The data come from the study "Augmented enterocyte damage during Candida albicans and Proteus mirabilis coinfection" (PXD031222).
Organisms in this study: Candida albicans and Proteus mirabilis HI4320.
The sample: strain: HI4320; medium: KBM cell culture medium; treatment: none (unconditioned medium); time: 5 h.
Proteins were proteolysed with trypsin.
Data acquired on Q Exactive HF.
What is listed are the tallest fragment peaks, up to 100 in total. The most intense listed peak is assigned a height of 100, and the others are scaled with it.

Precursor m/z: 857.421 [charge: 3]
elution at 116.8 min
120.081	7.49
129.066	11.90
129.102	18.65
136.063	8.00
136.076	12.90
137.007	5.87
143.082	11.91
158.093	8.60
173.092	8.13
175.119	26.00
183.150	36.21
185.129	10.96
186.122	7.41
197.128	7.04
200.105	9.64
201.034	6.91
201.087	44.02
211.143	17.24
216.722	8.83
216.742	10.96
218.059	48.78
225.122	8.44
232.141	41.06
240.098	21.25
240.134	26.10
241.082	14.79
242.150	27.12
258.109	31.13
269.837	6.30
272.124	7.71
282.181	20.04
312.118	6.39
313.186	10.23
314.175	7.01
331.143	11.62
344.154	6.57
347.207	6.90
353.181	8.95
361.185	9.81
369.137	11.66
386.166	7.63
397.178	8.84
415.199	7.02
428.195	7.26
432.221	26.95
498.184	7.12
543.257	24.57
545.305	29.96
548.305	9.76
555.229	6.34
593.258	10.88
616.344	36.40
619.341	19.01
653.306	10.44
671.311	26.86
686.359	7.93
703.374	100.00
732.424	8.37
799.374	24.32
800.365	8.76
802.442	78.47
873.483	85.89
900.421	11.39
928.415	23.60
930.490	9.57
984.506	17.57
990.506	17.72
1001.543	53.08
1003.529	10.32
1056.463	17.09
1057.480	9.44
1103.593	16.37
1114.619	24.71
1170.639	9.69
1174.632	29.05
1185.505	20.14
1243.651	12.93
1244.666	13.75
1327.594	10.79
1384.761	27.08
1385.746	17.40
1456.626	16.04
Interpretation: ERQEQQEQEAAELQAVSAIAEGR
P(correct): 95%
Also possible: none close
Calculated mass: 2569.2368 Da
Matched intensity: 64%
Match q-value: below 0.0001
Protein match: DNA-directed RNA polymerase subunit omega (rpoZ, B4EZA3)
Organism: Proteus mirabilis
Order taken from the database: E1-E4
Annotation: 143.082 = AA internal, 158.093 = y(1)-NH3, 173.092 = EA-CO internal, 175.119 = y(1), 185.129 = AI internal, 200.105 = QA internal, 201.087 = EA internal, 232.141 = y(2), 240.098 = QE-H2O internal, 242.150 = LQ internal, 258.109 = QE internal, 272.124 = EAA internal, 313.186 = LQA internal, 344.154 = y(3)-NH3, 361.185 = y(3), 386.166 = QEQ internal, 397.178 = b(3)-NH3, 415.199 = y(4)-NH3, 432.221 = y(4), 543.257 = b(4), 545.305 = y(5), 593.258 = b(9)^2, 616.344 = y(6), 653.306 = b(5)-H2O, 671.311 = b(5), 686.359 = y(7)-NH3, 703.374 = y(7), 799.374 = b(6), 802.442 = y(8), 873.483 = y(9), 900.421 = a(7), 928.415 = b(7), 984.506 = y(10)-NH3, 1001.543 = y(10), 1056.463 = b(8), 1114.619 = y(11), 1185.505 = b(9), 1243.651 = y(12), 1327.594 = b(11), 1385.746 = y(14), 1456.626 = b(12)